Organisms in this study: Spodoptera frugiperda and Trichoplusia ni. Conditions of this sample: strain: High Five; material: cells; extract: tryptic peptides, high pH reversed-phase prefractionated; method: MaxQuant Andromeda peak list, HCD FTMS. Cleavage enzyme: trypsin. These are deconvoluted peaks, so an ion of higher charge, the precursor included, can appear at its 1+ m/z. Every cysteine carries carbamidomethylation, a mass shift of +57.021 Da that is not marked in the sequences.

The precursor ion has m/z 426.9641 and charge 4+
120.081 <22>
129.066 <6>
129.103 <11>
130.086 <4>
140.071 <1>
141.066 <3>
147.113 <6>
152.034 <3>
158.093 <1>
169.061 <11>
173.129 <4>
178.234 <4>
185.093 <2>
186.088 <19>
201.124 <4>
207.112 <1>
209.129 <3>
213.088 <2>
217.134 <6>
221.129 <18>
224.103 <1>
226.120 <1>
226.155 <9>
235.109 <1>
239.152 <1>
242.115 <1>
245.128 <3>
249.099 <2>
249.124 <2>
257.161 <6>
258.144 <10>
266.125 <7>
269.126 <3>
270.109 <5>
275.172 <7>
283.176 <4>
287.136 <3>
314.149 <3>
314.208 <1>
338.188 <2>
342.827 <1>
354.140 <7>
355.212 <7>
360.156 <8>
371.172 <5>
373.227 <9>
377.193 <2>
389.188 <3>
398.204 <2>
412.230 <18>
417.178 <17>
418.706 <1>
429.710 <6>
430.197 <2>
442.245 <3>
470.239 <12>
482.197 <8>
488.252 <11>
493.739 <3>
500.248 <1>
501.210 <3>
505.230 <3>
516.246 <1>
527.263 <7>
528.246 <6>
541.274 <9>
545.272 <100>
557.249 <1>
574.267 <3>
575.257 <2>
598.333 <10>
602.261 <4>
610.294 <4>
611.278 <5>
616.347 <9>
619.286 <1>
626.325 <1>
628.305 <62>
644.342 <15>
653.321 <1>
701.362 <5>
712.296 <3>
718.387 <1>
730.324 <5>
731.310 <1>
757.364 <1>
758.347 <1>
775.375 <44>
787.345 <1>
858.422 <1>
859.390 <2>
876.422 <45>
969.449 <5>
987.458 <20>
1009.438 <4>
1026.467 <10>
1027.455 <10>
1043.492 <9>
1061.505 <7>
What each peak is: 147.113 = y1 +K, 275.172 = y2 +Q, 412.230 = y3 +H, 541.274 = y4 +E, 628.305 = y5 +S, 775.375 = y6 +F, 876.422 = y7 +T, 1061.505 = y9 +GQ, 226.155 = b2 +KP, 373.227 = b3 +F, 488.252 = b4 +D, 545.272 = b5 +G, 644.342 = b6 +V, 701.362 = b7 +G, 129.103 = y1-H2O, 130.086 = y1-NH3, 257.161 = y2-H2O, 258.144 = y2-NH3, 610.294 = y5-H2O, 611.278 = y5-NH3, 757.364 = y6-H2O, 758.347 = y6-NH3, 859.390 = y7-NH3, 429.710 = y7-H2O++, 430.197 = y7-NH3++, 987.458 = y8-NH3, 493.739 = y8-H2O++, 1043.492 = y9-H2O, 209.129 = b2-NH3, 355.212 = b3-H2O, 470.239 = b4-H2O, 527.263 = b5-H2O, 528.246 = b5-NH3, 626.325 = b6-H2O, 616.347 = a6, 158.093 = internal GQ-CO, 186.088 = internal GQ, 207.112 = internal FS-CO, 217.134 = internal PF-CO, 221.129 = internal TF-CO, 235.109 = internal FS, 245.128 = internal PF, 249.124 = internal TF, 266.125 = internal HQ, 269.126 = internal GQT-H2O, 287.136 = internal GQT, 354.140 = internal SEH, 360.156 = internal PFD, 417.178 = internal PFDG, 482.197 = internal SEHQ, 501.210 = internal FSEH, 516.246 = internal PFDGV, 120.081 = F immonium
Best hit: KPFDGVGQTFSEHQK [0.99]
Molecular formula: C76H113N21O24
Calculated mass: 1703.8267 Da
Explained intensity: 80%
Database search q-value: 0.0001
Stretches of unproven order: K1-P2